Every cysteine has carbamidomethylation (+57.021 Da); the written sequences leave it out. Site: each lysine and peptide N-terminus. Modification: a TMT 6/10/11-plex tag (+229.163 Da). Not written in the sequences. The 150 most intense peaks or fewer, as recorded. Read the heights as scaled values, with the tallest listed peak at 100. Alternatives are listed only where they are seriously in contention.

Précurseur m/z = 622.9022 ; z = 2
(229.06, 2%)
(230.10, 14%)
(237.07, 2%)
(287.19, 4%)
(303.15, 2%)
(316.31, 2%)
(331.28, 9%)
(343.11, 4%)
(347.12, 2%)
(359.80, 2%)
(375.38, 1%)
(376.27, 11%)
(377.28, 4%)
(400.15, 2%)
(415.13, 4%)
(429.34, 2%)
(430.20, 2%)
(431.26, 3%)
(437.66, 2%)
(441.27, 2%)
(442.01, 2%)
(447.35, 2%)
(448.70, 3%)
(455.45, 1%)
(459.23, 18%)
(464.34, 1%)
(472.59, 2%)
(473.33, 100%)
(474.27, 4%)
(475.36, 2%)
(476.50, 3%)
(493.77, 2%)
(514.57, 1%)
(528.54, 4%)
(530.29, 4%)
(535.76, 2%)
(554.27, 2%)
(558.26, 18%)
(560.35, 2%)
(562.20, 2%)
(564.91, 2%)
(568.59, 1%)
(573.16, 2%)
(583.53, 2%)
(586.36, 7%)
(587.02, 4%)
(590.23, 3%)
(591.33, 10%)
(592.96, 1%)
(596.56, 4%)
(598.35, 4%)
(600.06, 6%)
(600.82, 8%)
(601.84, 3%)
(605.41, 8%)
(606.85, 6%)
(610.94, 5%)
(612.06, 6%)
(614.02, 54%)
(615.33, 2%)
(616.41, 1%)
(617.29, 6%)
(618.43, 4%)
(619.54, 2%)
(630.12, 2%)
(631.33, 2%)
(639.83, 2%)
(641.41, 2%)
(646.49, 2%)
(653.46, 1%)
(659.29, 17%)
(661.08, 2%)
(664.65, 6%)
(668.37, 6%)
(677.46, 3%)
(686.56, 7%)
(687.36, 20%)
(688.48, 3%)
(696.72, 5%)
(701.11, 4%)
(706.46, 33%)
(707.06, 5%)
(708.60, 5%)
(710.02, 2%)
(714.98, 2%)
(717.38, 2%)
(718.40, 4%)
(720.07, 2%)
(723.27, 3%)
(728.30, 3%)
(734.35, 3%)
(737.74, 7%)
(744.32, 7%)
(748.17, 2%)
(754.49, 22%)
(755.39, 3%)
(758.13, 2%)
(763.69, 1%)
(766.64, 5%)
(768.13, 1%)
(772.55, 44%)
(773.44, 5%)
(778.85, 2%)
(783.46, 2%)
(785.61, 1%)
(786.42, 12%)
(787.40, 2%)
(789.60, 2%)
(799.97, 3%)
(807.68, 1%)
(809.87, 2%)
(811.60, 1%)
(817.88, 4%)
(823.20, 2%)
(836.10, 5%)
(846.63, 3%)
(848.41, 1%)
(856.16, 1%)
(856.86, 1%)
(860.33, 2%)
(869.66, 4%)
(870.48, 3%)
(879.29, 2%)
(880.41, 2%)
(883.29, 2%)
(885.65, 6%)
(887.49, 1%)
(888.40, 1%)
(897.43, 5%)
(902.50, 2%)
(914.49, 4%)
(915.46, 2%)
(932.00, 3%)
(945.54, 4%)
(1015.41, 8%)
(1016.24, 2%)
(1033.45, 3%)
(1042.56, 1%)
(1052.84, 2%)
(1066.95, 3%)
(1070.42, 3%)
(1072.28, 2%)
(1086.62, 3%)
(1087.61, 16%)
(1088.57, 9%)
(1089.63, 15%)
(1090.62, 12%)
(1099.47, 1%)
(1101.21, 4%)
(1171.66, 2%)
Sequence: TQVTIPK
P(correct): 0.99
Alternative assignments: none
Molecular formula: C51[13C]8H103N11[15N]2O15 | Bonds covered: 6 of 6 | Taxon: Homo sapiens | Observed mass: 1243.790 Da | Termini: one end was not made by the enzyme
Ion assignments: y1 at 376.27, y2 at 473.33, y3 at 586.36, y4 at 687.36, y5 at 786.42, y6 at 914.49, b1 at 331.28, b2 at 459.23, b3 at 558.26, b4 at 659.29, b5 at 772.55, b2-H2O at 441.27, b4-H2O at 641.41, b5-H2O at 754.49, a2 at 431.26, a3 at 530.29, p-H2O(2+) at 614.02, y2 iso1 at 474.27, y4 iso1 at 688.48, b5 iso1 at 773.44, y5 iso1 at 787.40, y6 iso1 at 915.46

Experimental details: This one is from Homo sapiens. The enzyme used for digestion was trypsin. Fragment spectra were generated by CID and measured on Orbitrap Fusion. Low-resolution MS/MS; allow 0.5 m/z on fragment masses.